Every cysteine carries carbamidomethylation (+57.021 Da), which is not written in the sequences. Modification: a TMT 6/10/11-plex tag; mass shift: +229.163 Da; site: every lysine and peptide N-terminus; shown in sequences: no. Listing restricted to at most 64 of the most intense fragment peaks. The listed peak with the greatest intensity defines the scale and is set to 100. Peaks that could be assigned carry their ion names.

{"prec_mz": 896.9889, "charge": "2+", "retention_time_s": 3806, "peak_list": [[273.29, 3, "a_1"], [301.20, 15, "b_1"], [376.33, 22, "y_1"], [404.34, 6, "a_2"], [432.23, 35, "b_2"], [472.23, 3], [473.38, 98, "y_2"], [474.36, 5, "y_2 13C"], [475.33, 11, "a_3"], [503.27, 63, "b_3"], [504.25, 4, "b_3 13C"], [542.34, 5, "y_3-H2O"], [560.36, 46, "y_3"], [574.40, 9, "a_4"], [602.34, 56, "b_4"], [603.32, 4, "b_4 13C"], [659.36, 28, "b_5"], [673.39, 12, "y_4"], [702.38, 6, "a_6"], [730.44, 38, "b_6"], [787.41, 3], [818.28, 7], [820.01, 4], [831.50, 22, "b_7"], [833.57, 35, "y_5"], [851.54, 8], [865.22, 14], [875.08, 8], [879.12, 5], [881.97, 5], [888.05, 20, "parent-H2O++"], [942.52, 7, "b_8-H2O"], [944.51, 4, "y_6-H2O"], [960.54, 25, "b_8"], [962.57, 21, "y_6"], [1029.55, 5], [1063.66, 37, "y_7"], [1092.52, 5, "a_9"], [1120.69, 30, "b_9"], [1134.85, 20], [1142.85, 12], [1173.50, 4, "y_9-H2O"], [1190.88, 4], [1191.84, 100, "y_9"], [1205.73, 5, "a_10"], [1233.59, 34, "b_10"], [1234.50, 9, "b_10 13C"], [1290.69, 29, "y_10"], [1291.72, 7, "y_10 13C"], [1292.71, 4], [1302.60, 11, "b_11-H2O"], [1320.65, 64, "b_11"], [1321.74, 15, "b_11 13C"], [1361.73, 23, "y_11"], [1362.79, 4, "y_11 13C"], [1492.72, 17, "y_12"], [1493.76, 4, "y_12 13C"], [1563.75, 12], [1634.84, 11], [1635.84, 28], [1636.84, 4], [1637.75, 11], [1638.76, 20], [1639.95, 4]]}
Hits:
1. AMAVGATECISPK (prob. 0.99)
Elemental formula: C71[13C]8H135N17[15N]2O23S2
Theoretical neutral mass: 1791.9629 Da
Precursor mass error: +0.2 ppm

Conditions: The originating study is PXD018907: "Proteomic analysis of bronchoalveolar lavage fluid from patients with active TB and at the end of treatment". The sample comes from Homo sapiens. The sample: material: bronchoalveolar lavage fluid supernatant; mixed groups: active TB pretreatment and end of treatment in one TMT set; extract: albumin and IgG depleted, C18 StageTip fractionated peptides; fraction: fraction 5. Proteolysis: trypsin. Fragmentation was carried out by CID, with Orbitrap Fusion Lumos as the instrument. Fragments were measured at unit resolution, so match them within 0.5 m/z.